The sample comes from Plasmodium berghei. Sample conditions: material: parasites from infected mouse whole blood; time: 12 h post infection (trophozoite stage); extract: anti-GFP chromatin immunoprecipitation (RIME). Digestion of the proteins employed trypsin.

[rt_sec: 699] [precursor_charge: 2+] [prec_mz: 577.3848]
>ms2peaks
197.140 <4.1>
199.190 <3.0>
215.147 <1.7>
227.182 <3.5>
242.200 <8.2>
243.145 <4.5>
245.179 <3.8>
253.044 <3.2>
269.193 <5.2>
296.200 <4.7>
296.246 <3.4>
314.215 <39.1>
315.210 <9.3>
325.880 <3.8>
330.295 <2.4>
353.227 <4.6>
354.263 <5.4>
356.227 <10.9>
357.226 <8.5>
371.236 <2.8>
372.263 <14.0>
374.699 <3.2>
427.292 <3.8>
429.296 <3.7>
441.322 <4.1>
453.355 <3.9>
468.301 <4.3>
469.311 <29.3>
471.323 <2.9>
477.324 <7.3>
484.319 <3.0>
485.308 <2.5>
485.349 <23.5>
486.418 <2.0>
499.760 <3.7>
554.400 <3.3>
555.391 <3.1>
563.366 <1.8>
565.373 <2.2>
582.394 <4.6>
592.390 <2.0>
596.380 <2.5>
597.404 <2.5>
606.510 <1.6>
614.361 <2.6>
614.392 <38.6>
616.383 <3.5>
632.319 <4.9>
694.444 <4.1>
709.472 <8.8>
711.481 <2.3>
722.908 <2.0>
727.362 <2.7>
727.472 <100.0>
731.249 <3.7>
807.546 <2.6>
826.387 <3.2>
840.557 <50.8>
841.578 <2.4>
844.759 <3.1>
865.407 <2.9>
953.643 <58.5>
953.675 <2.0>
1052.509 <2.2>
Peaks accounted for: 372.26 is y3; 485.35 is y4; 614.39 is y5; 727.47 is y6; 840.56 is y7; 953.64 is y8; 477.32 is y8++; 427.29 is b4; 596.38 is y5-H2O; 709.47 is y6-H2O; 296.20 is b3-H2O
ID: SILIIEIKPK, 99%
Modifications: none
Chemical formula: C55H100N12O14
Calculated monoisotopic mass: 1152.7482 Da
Explained intensity: 55%
Bond coverage: 6 of 9
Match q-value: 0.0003
Protein match: Elongation factor 1-beta, putative (PBK173_000157100, A0A0Y9W1T1)
Protein positions: 137-146
Protein's organism: Plasmodium berghei
Stretches of unproven order: S1-I2, K8-K10